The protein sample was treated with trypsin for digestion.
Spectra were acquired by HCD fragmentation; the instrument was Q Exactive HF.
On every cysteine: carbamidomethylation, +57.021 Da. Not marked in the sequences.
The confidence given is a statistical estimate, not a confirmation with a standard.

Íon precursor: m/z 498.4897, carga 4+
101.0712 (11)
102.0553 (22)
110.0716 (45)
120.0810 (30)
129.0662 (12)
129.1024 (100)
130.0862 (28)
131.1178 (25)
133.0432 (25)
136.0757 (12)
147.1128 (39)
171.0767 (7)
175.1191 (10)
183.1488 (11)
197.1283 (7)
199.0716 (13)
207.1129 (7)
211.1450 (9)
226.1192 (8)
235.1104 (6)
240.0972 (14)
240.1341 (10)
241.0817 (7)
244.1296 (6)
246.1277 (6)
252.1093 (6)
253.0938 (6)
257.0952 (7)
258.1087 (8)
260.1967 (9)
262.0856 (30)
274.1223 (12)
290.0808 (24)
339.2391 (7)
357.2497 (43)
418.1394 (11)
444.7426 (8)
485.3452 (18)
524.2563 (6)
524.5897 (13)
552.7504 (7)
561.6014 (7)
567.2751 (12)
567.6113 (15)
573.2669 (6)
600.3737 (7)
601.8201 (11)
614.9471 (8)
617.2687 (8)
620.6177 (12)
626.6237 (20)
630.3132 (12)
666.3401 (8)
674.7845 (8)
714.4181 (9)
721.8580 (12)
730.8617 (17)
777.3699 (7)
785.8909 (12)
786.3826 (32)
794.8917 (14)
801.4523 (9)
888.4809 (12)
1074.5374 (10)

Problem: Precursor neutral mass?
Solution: 1989.930 Da, where the mass equals 4 times (m/z − 1.00728).

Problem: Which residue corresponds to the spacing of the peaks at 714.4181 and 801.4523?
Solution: Between the peaks lies a gap of 87.0342, matching serine (S), for which the residue mass is 87.0320.

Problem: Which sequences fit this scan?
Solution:
* ICEQEEKGESSNDKPLK	secure, 99%

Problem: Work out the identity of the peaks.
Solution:
101.0712 → immonium Q
102.0553 → immonium E
129.1024 → y1-H2O+
130.0862 → y1-NH3+
133.0432 → immonium C(cam)
147.1128 → y1+
246.1277 → a2+
260.1967 → y2+
274.1223 → b2+
339.2391 → y3-H2O+
357.2497 → y3+
418.1394 → int(CEQ)
444.7426 → y8++
485.3452 → y4+
600.3737 → y5+
601.8201 → y11++
626.6237 → y16+++
666.3401 → y12++
714.4181 → y6+
721.8580 → y13-H2O++
730.8617 → y13++
785.8909 → y14-H2O++
786.3826 → y14-NH3++
794.8917 → y14++
801.4523 → y7+
888.4809 → y8+
1074.5374 → y10+

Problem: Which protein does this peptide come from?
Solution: ATP-dependent (S)-NAD(P)H-hydrate dehydratase (NNR2, P36059), residues 271 to 287.